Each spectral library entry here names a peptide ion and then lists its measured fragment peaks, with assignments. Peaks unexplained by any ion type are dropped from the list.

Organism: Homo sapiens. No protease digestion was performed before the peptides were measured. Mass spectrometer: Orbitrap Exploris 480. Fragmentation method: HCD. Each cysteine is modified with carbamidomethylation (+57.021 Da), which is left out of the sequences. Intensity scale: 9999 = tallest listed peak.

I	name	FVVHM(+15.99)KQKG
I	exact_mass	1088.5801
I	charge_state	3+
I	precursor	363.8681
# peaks
[110.071,1236] H immonium | [120.081,9999] F immonium |
[171.149,906] int(VV-CO) | [187.109,181] y2-NH3 |
[199.145,199] int(VV) | [204.135,302] y2 |
[209.140,274] int(VH-CO) | [219.150,2024] a2 |
[237.134,854] int(VH) | [247.144,252] b2 |
[276.139,174] int(M(+15.99)K) | [332.188,275] y3 |
[340.696,1828] y6-CH4SO 2+ | [372.694,1745] y6 2+ |
[390.230,1034] y7-CH4SO 2+ | [422.230,1044] y7 2+ |
[439.764,792] y8-CH4SO 2+ | [460.291,266] y4 |
[471.762,536] y8 2+ | [543.326,654] y5-CH4SO |
[607.324,597] y5 | [744.380,381] y6
ID confidence: 99%

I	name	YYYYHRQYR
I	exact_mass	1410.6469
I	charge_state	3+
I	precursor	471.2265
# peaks
[110.071,522] H immonium | [112.087,157] R-NH3 immonium |
[136.076,9999] Y immonium | [175.119,613] y1 |
[299.139,2080] a2 | [311.676,141] y4 2+ |
[327.135,338] b2 | [338.184,104] y2 |
[371.691,454] y5-NH3 2+ | [380.204,391] y5 2+ |
[453.223,216] y6-NH3 2+ | [461.738,909] y6 2+ |
[465.548,145] prec-NH3 3+ | [466.238,292] y3 |
[534.753,594] y7-NH3 2+ | [543.268,4848] y7 2+ |
[605.313,280] y4-NH3 | [616.285,401] y8-NH3 2+ |
[624.800,3598] y8 2+ | [742.374,500] y5-NH3 |
[905.436,325] y6-NH3
ID confidence: 99%